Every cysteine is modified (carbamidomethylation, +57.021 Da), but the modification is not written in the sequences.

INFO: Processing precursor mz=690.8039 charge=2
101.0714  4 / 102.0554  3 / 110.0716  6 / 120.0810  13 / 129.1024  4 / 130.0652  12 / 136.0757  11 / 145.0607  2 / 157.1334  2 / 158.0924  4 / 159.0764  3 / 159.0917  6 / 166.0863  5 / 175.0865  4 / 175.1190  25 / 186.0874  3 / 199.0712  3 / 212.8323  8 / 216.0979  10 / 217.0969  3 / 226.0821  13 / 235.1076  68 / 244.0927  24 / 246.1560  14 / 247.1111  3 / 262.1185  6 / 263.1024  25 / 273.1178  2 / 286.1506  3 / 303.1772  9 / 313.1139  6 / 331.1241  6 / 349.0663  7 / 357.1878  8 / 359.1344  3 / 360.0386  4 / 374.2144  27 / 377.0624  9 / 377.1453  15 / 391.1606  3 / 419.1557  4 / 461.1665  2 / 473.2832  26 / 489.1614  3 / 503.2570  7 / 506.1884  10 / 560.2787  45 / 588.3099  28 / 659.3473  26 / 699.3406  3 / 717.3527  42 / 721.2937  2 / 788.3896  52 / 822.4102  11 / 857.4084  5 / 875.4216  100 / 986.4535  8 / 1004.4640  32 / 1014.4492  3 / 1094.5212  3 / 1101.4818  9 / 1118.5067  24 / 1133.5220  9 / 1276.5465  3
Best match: DFNESAEDVAQR
Match confidence: confident
Modified residues: none
Formula: C56H85N17O24
Error: -1.5 ppm
Explained intensity: 74%
Neutral mass: 1379.593 Da
Assigned peaks: {"immonium Q": 101.0714, "immonium E": 102.0554, "immonium F": 120.0810, "y1-NH3+": 158.0924, "int(SA)": 159.0764, "y1+": 175.1190, "int(NE-CO)": 216.0979, "int(NE-H2O)": 226.0821, "a2+": 235.1076, "int(NE)": 244.0927, "int(FN)": 262.1185, "b2+": 263.1024, "y2-NH3+": 286.1506, "y2+": 303.1772, "int(NES-H2O)": 313.1139, "int(NES)": 331.1241, "y3-NH3+": 357.1878, "b3-H2O+": 359.1344, "y3+": 374.2144, "b3+": 377.1453, "int(FNE)": 391.1606, "y4+": 473.2832, "b4-NH3+": 489.1614, "b4+": 506.1884, "y5+": 588.3099, "y6-H2O+": 699.3406, "y6+": 717.3527, "y7+": 788.3896, "y8-H2O+": 857.4084, "y8+": 875.4216, "y9-H2O+": 986.4535, "y9+": 1004.4640, "y10-NH3+": 1101.4818, "y10+": 1118.5067}

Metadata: The sample was taken from Nicotiana benthamiana. Sample conditions: material: leaf; extract: streptavidin-enriched biotinylated proteins; treatment: biotin labelling; method: Q Exactive HF, top7; pooled peak list. The digesting enzyme was trypsin. Fragments with a clear isotope pattern were recalculated as singly charged ions.